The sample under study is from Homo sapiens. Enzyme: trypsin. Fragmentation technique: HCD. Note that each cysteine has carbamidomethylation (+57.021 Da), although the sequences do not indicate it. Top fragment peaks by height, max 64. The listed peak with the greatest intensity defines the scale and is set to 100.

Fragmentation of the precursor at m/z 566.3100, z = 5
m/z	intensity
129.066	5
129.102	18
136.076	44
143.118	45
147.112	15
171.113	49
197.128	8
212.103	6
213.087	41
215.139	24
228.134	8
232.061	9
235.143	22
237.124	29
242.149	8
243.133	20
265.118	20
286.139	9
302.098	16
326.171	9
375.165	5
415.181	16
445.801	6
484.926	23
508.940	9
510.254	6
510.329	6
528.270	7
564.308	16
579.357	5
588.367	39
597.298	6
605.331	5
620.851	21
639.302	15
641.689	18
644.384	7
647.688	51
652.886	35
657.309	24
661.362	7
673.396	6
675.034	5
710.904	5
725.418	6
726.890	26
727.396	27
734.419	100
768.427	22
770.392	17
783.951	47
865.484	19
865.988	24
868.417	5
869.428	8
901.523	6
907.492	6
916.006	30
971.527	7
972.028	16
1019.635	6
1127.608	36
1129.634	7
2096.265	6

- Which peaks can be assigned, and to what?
  y1+ 147.11
y7++ 445.80
y8+ 1019.64
y10++ 588.37
y11++ 652.89
y12++ 734.42
y13++ 783.95
y14++ 865.48
y15++ 916.01
b2+ 243.13
b5+ 528.27
b6+ 657.31
b7+ 770.39
y1-H2O+ 129.10
y10-H2O++ 579.36
y12-H2O++ 725.42
y15-NH3++ 907.49
y16-NH3++ 971.53
b5-H2O+ 510.25
b6-H2O+ 639.30
a2+ 215.14
int. IG-CO 143.12
int. IG 171.11
int. VQ 228.13
int. TY-CO 237.12
int. TY 265.12
int. IGD 286.14
int. GDE 302.10
int. IGDE 415.18
immonium Y 136.08
y14++ iso1 865.99

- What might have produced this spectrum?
  EIIGDELVQTYVYEGVEAKRIFKK, probability 0.99

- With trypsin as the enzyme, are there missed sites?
  The peptide has 3, after K19, R20 and K23.

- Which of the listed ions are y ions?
  y1, y7, y8, y10, y11, y12, y13, y14 and y15.

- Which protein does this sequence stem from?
  Fatty acid-binding protein, intestinal (FABP2, P12104), residues 108 to 131.

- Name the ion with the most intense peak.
  The ion y12++ accounts for m/z 734.419: the last 12 residues (YEGVEAKRIFKK), charge 2+.